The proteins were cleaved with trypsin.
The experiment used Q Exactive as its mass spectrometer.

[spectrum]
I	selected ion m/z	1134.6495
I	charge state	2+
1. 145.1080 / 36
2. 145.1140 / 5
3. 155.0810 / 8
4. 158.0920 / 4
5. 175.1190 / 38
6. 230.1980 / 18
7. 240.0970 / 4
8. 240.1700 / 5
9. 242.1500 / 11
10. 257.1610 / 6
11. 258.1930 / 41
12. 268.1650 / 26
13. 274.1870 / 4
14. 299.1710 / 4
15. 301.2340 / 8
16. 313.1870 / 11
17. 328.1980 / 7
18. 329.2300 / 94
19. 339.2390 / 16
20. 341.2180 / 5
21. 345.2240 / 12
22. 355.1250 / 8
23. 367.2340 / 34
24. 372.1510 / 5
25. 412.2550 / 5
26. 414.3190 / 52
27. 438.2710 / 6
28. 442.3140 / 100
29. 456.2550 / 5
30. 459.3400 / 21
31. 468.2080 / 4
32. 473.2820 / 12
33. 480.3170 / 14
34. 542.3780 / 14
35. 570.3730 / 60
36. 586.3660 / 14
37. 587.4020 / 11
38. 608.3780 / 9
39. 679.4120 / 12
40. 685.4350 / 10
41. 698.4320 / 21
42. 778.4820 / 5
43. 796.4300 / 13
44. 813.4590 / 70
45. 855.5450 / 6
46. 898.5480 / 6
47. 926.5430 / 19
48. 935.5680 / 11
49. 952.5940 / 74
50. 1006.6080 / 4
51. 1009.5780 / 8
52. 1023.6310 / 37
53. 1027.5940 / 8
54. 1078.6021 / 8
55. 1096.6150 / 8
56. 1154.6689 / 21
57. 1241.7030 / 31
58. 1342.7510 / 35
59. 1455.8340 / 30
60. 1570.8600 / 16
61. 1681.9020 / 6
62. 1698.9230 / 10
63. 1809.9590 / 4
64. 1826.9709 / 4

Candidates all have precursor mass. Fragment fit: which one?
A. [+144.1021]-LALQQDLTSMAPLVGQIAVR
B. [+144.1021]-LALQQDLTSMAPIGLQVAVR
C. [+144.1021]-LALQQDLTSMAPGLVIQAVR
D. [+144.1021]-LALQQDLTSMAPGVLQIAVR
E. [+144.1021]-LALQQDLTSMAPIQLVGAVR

C, peptide [+144.1021]-LALQQDLTSMAPGLVIQAVR.

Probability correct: 99%
Marked peaks: 175.12 = y1, 274.19 = y2, 345.22 = y3, 473.28 = y4, 586.37 = y5, 685.44 = y6, 855.55 = y8, 952.59 = y9, 1023.63 = y10, 1154.67 = y11, 1241.70 = y12, 1342.75 = y13, 1455.83 = y14, 1570.86 = y15, 1698.92 = y16, 1826.97 = y17, 258.19 = b1, 329.23 = b2, 442.31 = b3, 570.37 = b4, 698.43 = b5, 813.46 = b6, 926.54 = b7, 1027.59 = b8, 158.09 = y1-NH3, 257.16 = y2-NH3, 328.20 = y3-NH3, 456.26 = y4-NH3, 935.57 = y9-NH3, 1006.61 = y10-NH3, 1681.90 = y16-NH3, 1809.96 = y17-NH3, 796.43 = b6-NH3, 1009.58 = b8-H2O, 1096.62 = b9-H2O, 230.20 = a1, 301.23 = a2, 414.32 = a3, 542.38 = a4, 898.55 = a7, 155.08 = internal-PG, 242.15 = internal-LQ, 268.17 = internal-PGL, 299.17 = internal-QAV, 313.19 = internal-ALQ, 341.22 = internal-VIQ, 367.23 = internal-PGLV, 372.15 = internal-QQD, 412.26 = internal-VIQA, 480.32 = internal-PGLVI, 608.38 = internal-PGLVIQ, 145.11 = intact tag